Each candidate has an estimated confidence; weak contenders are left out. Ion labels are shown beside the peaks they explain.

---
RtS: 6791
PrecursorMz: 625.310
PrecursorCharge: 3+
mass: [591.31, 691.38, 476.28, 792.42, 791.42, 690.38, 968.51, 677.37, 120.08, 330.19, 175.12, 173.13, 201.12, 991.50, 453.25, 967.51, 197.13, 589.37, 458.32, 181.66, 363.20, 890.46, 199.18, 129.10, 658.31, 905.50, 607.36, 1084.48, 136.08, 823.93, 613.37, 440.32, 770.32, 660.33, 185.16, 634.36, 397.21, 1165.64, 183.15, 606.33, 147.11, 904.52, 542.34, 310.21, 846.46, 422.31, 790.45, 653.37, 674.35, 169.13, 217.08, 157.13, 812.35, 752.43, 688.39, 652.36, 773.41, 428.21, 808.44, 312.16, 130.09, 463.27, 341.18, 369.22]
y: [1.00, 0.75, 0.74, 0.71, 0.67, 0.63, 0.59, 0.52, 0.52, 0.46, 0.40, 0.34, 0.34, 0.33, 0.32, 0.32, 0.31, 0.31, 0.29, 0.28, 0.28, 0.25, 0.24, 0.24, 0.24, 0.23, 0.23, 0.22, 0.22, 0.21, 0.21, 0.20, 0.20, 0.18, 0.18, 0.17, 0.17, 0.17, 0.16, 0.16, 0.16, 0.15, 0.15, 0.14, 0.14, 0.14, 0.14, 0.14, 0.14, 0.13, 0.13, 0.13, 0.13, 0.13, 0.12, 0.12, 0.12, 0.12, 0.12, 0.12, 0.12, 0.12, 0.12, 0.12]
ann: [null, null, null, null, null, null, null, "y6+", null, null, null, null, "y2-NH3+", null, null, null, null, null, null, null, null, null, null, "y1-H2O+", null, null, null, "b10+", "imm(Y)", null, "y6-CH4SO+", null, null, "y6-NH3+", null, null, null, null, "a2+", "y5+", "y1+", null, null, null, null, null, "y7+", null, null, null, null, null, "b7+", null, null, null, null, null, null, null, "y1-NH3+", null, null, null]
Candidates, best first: {"IPEHGDYASNLAM(+15.99)QLAK": "90%"}
Modified residues: oxidation on M13
Chemical formula: C81H128N22O27S
Matched intensity: 16%
Backbone bonds with an ion: 5 of 16
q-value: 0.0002
Protein match: Arginine--tRNA ligase (argS, P9WFW5)
Residues: 39-55
Measured neutral mass: 1872.908 Da
Probably mixed in: VPIPTGSVTDLTVDLSTR/3 at m/z 624.34, with 175.12 [y1+], 197.13 [b2+], 310.21 [b3+], 363.20 [y3+], 476.28 [y4+], 591.31 [y5+], 690.38 [y6+], 967.51 [b10+]

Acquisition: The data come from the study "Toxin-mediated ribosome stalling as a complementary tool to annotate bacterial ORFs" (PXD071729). The sample comes from Mycobacterium tuberculosis H37Rv. Proteolysis: trypsin. Data acquired on Orbitrap Eclipse.